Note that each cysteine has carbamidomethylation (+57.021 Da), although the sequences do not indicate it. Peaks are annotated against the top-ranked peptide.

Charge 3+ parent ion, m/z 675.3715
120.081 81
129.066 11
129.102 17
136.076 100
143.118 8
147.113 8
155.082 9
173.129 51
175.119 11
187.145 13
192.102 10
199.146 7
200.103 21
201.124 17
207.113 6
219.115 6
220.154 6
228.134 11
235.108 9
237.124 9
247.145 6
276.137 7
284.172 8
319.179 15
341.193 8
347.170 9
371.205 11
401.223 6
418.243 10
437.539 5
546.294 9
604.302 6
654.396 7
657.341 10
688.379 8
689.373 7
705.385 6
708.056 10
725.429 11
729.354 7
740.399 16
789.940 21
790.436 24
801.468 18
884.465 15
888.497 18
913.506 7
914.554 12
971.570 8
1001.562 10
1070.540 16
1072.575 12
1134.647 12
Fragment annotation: y1 at 147.113, y2 at 284.172, y3 at 341.193, y6 at 688.379, y7 at 801.468, y8 at 914.554, y13++ at 740.399, y14++ at 789.940, b2 at 129.066, b3 at 200.103, b4 at 347.170, y1-H2O at 129.102, a4 at 319.179, imm. F at 120.081, y14++ iso1 at 790.436
Call: AGAFVVAELDHIITFVGHK
Match confidence: confident, 99%
Other contenders: none in contention
Mods: none
Molecular formula: C95H146N24O25
Calculated mass: 2023.0891 Da
Observed mass: 2023.093 Da
Residues the ladder does not order: A1-G2, A7-H11, T14-V16

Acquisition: The peptides result from digestion with trypsin. The mass spectrometer was Q Exactive HF.